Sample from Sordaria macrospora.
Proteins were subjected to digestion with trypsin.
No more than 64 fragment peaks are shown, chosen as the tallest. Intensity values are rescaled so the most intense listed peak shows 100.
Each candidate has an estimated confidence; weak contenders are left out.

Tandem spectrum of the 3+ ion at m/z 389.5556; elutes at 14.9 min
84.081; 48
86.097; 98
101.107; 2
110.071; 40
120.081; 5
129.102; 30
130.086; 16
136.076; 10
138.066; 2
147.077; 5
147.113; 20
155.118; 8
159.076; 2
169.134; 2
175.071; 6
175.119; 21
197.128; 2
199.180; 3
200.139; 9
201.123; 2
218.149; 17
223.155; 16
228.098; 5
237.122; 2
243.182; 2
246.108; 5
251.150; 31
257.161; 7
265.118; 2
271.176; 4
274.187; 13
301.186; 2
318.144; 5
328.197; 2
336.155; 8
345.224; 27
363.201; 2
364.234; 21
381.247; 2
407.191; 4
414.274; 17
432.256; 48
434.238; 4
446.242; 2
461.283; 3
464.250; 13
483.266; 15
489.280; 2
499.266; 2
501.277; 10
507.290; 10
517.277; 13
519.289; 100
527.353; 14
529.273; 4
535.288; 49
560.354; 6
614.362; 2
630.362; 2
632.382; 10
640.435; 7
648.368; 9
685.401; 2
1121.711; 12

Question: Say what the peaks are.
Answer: immonium K-NH3 (84.08), immonium L/I (86.10), a1 (101.11), immonium Y (136.08), internal SS-CO (147.08), internal SA (159.08), internal SS (175.07), y1 (175.12), b2 (200.14), internal LS (201.12), internal SSA-H2O (228.10), internal TY-CO (237.12), internal SSA (246.11), y2-NH3 (257.16), internal TY (265.12), y2 (274.19), b3 (301.19), internal ATY-H2O (318.14), y3-NH3 (328.20), internal ATY (336.16), y3 (345.22), internal ATYA (407.19), y4 (432.26), b4-H2O (446.24), b4 (464.25), y5-H2O (501.28), a5 (507.29), b5-H2O (517.28), y5 (519.29), b5 (535.29), y6-H2O (614.36), b6-H2O (630.36), b6 (648.37), y7-H2O (685.40)

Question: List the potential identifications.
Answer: KATYALSSAVR (0.99)

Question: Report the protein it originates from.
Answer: Nucleotide exchange factor Fes1 domain-containing protein (SMACR_04417, A0A8S8ZNA8), residues 183 to 193.

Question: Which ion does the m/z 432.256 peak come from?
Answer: m/z 432.256 is assigned as y4, that is, the last 4 residues (SAVR), charge 1+.

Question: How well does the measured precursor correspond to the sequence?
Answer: The mass error is -0.5 ppm, as the calculated m/z is 389.5558.

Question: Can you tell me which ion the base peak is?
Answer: At m/z 519.289: y5, corresponding to the last 5 residues (SSAVR), charge 1+.